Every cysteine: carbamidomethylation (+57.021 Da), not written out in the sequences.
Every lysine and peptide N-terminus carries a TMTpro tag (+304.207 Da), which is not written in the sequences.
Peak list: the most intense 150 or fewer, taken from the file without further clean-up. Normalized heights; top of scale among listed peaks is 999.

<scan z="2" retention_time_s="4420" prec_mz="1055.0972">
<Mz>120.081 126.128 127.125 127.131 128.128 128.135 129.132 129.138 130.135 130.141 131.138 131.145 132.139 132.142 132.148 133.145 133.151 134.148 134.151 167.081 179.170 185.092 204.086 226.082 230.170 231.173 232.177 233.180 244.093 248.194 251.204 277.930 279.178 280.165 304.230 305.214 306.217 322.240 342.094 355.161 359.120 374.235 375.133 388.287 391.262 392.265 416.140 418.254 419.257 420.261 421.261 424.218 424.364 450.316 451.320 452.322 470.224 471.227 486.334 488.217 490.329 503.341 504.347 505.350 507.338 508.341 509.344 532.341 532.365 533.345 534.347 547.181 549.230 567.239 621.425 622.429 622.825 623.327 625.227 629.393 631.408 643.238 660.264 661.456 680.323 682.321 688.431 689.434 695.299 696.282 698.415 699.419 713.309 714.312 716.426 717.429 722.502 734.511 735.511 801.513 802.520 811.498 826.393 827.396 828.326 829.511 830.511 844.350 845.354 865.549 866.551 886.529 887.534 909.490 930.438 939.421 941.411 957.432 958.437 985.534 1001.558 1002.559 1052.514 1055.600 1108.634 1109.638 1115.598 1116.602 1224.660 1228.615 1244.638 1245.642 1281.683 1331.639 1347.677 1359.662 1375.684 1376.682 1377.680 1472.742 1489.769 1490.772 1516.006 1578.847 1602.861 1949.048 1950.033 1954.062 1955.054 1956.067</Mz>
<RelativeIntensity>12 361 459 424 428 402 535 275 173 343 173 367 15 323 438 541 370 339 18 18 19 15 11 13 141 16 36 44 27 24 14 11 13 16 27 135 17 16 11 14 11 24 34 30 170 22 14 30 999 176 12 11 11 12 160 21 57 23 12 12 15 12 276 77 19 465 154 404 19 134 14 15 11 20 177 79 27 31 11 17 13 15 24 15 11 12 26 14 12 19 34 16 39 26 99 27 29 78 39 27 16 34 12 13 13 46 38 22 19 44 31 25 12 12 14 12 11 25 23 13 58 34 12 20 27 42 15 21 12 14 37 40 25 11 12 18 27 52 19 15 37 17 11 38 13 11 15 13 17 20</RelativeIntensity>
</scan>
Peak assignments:
451.320  y1
508.341  y2
621.425  y3
734.511  y4
865.549  y5
1108.634  y7
419.257  b1
532.341  b2
629.393  b3
716.426  b4
829.511  b5
886.529  b6
1001.558  b7
1115.598  b8
1244.638  b9
1375.684  b10
490.329  y2-H2O
698.415  b4-H2O
811.498  b5-H2O
391.262  a1
504.347  a2
688.431  a4
801.513  a5
167.081  internal PS-H2O
185.092  internal PS
226.082  internal NE-H2O
244.093  internal NE
359.120  internal DNE
375.133  internal NEM
416.140  internal GDNE
470.224  internal PSLGD
488.217  internal NEML
305.214  whole tag
126.128  reporter
127.125  reporter
127.131  reporter
128.128  reporter
128.135  reporter
129.132  reporter
129.138  reporter
130.135  reporter
130.141  reporter
131.138  reporter
131.145  reporter
132.139  reporter
132.142  reporter
132.148  reporter
133.145  reporter
133.151  reporter
134.148  reporter
134.151  reporter
306.217  whole tag isotope
392.265  a1 isotope
420.261  b1 isotope
421.261  b1 2nd isotope
452.322  y1 isotope
471.227  internal PSLGD isotope
505.350  a2 isotope
509.344  y2 isotope
533.345  b2 isotope
534.347  b2 2nd isotope
622.429  y3 isotope
689.434  a4 isotope
699.419  b4-H2O isotope
717.429  b4 isotope
735.511  y4 isotope
802.520  a5 isotope
830.511  b5 isotope
866.551  y5 isotope
887.534  b6 isotope
1002.559  b7 isotope
1116.602  b8 isotope
1245.642  b9 isotope
Peptide call: NLPSLGDNEMLIGK
Reliability: 0.99
PTMs: only the fixed ones; Molecular formula: C80[13C]14H159N19[15N]4O28S; Error: +0.1 ppm; From protein: Solute carrier family 7, member 14 (Slc7a14, D3ZSU3); Protein's organism: Rattus norvegicus; Observed mass: 2108.180 Da; Residues whose order the peaks leave open: none

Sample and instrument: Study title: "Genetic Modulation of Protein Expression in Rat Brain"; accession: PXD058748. The sample was sourced from Rattus norvegicus. The digesting enzyme was trypsin. How were the spectra acquired? On Orbitrap Fusion, using HCD.